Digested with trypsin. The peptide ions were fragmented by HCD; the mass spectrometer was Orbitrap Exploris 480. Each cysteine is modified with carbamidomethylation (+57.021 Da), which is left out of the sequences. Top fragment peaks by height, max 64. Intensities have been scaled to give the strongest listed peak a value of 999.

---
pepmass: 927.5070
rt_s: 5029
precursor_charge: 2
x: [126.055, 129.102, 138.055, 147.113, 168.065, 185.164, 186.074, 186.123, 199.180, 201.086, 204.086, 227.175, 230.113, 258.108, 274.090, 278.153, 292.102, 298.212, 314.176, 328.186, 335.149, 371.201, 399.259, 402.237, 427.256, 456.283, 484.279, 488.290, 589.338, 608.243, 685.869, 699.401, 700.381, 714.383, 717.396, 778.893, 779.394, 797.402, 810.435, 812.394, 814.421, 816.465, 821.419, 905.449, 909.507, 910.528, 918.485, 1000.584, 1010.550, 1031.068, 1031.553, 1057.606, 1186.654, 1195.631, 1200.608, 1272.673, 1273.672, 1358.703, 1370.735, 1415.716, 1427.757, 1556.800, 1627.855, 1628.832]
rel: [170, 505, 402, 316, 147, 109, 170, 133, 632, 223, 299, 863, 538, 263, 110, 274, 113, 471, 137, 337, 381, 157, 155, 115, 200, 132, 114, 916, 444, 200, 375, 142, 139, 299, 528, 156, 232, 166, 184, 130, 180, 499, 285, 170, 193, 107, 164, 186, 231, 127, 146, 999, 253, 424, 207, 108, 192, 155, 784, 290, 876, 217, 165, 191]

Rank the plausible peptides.
LLAEGPSEGALVQTPIMK
Assignment confidence: very strong
Other candidates: nothing close

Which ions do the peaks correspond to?
129.102 y1-18
147.113 y1
199.180 a2
201.086 internal AE
227.175 b2
230.113 internal QT
258.108 internal AEG
278.153 y2
298.212 b3
399.259 a4
427.256 b4
456.283 a5
484.279 b5
488.290 y4
589.338 y5
685.869 y13^2
714.383 y14^2
717.396 y6
779.394 b8-18
797.402 b8
814.421 y16^2
816.465 y7
1000.584 y9
1057.606 y10
1186.654 y11
1273.672 y12
1370.735 y13
1427.757 y14
1556.800 y15

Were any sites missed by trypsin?
Missed sites: 0.

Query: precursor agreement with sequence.
The theoretical value, m/z 927.5057, yields a relative error of +1.4 ppm.

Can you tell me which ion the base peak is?
At m/z 1057.606: y10, corresponding to the last 10 residues (GALVQTPIMK), charge 1+.